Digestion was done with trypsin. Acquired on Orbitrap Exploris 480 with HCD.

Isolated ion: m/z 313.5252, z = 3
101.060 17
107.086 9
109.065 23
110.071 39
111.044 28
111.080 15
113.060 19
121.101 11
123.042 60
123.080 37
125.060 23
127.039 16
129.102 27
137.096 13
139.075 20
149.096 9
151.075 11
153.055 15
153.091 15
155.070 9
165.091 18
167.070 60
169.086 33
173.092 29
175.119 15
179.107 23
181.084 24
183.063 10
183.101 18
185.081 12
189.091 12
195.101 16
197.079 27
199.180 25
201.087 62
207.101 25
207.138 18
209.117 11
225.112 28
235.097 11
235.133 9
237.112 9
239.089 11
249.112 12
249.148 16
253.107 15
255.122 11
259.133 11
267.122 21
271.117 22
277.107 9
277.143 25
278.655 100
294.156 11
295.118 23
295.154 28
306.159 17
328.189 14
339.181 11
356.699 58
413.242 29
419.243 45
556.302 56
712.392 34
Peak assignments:
278.655 → y4(2+)
356.699 → y6(2+)
556.302 → y4
419.243 → y3
110.071 → imm(H)
712.392 → y6
413.242 → y7(2+)
199.180 → a2
306.159 → y2
175.119 → y1
328.189 → y5(2+)
294.156 → internal GVH
Peptide call: IIGVHLMR
P(correct): 99%
Modified residues: none | Elemental formula: C42H75N13O9S | Explained intensity: 30% | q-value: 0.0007 | Source protein: ABC transporter permease (FRZ02_12160, A0ABY3H497) | Protein positions: 221-228 | Protein's organism: Streptomyces albidoflavus